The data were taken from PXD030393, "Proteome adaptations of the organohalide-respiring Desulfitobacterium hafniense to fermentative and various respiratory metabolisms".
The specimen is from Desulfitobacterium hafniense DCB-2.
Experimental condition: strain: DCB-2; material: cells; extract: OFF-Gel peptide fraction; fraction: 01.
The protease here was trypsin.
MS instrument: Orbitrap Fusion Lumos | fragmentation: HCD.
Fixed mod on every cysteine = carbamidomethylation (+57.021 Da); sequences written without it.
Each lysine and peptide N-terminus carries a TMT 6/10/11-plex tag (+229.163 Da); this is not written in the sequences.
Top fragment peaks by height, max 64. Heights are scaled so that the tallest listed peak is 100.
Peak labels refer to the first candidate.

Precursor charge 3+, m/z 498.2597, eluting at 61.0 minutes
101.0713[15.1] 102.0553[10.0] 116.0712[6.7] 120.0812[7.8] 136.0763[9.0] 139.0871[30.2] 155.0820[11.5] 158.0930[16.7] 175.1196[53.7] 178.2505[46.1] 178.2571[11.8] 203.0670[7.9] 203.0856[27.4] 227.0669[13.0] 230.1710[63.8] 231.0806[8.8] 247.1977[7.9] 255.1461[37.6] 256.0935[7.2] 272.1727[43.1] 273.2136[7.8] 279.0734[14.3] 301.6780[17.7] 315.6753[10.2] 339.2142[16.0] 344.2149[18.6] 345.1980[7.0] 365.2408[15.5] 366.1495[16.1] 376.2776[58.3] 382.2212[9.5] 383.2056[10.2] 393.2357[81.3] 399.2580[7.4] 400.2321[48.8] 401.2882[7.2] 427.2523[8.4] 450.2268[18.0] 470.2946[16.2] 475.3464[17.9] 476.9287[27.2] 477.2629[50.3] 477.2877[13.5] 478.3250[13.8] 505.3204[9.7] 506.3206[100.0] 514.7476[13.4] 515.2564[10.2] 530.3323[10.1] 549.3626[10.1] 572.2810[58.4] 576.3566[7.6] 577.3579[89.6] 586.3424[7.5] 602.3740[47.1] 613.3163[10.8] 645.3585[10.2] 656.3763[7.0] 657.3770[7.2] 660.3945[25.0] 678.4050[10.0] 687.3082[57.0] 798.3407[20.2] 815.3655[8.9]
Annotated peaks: {"175.1196": "y1 +R", "272.1727": "y2 +P", "400.2321": "y3 +Q", "515.2564": "y4 +D", "572.2810": "y5 +G", "687.3082": "y6 +D", "815.3655": "y7 +Q", "393.2357": "b1 +Y", "506.3206": "b2 +L", "577.3579": "b3 +A", "678.4050": "b4 +T", "158.0930": "y1-NH3", "255.1461": "y2-NH3", "382.2212": "y3-H2O", "383.2056": "y3-NH3", "798.3407": "y7-NH3", "660.3945": "b4-H2O", "365.2408": "a1", "478.3250": "a2", "549.3626": "a3", "101.0713": "immonium Q", "136.0763": "immonium Y", "230.1710": "whole tag"}
Plausible peptides: {"YLATQDGDQPR": "99%"}
PTMs: only the fixed ones
Calculated mass: 1491.7521 Da
Precursor mass error: +3.5 ppm
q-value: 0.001
Protein: Pyridoxamine 5'-phosphate oxidase-related FMN-binding (Dhaf_2119, B8FS17)
Protein positions: 15-25
Protein's organism: Desulfitobacterium hafniense
Peptide ends: one end was not made by the enzyme
Residues the ladder does not order: none